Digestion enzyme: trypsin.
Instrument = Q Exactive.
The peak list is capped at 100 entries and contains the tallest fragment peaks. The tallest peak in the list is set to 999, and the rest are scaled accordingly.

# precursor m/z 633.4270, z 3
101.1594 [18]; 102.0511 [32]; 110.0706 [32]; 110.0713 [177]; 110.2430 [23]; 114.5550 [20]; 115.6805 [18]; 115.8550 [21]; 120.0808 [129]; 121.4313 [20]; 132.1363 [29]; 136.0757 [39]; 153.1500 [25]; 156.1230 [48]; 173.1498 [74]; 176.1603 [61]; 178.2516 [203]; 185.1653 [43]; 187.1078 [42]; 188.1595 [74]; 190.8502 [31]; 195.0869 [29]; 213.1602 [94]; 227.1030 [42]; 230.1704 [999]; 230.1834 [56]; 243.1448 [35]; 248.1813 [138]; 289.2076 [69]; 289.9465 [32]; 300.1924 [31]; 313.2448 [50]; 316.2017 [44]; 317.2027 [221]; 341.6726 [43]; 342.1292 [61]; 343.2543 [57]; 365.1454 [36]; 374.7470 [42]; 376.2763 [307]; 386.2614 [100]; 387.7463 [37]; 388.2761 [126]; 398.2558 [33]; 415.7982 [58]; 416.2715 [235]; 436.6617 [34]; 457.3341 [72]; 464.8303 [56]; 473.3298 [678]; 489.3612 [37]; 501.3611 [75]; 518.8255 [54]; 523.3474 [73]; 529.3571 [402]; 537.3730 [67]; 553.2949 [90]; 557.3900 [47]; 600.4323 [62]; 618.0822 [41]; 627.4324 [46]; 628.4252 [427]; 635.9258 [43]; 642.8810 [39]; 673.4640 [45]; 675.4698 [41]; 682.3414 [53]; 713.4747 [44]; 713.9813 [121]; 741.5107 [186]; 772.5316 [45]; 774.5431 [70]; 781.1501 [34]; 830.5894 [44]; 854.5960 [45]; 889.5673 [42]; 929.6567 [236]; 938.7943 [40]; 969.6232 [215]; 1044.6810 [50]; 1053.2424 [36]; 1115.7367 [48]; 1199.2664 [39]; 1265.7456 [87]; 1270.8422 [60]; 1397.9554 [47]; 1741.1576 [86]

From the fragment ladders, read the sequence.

Precursor m/z 633.4270, charge 3+, neutral mass 1897.259 Da.

The y series is read from the C-terminus and starts from water plus a proton (19.018):
y1 376.2763: +357.2585 = K(+229.16)
y2 473.3298: +97.0535 = P
y3 830.5894: +357.2596 = K(+229.16)
y4 929.6567: +99.0673 = V
y5 1044.6810: +115.0243 = D
y7 1270.8422: +226.1612 = a gap consistent with L/I + L/I
Step from the last y ion to MH+: 627.42 = a gap that this step does not resolve

Take a proton (1.007) as the start and read the b series from the N-terminus:
b1 317.2027: +316.1954 = S with the terminal +229.16
b2 416.2715: +99.0688 = V
b3 529.3571: +113.0856 = L/I
b4 628.4252: +99.0681 = V
b5 741.5107: +113.0855 = L/I
b6 854.5960: +113.0853 = L/I
b7 969.6232: +115.0272 = D

The matched peptide is (+229.16)-SVLVIIDVK(+229.16)PK(+229.16), calculated mass 1897.258 Da. The masses do not tell L from I, so that choice is not read from the ladders.

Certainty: near certain
Labelled peaks: 185.1653 int(VL-CO) | 213.1602 int(VL) | 230.1704 intact tag | 289.2076 a1 | 317.2027 b1 | 376.2763 y1 | 388.2761 a2 | 415.7982 y3++ | 416.2715 b2 | 457.3341 int(VK(+229.16)) | 473.3298 y2 | 501.3611 a3 | 529.3571 b3 | 600.4323 a4 | 628.4252 b4 | 635.9258 y7++ | 713.4747 b9++ | 741.5107 b5 | 830.5894 y3 | 854.5960 b6 | 929.6567 y4 | 969.6232 b7 | 1044.6810 y5 | 1270.8422 y7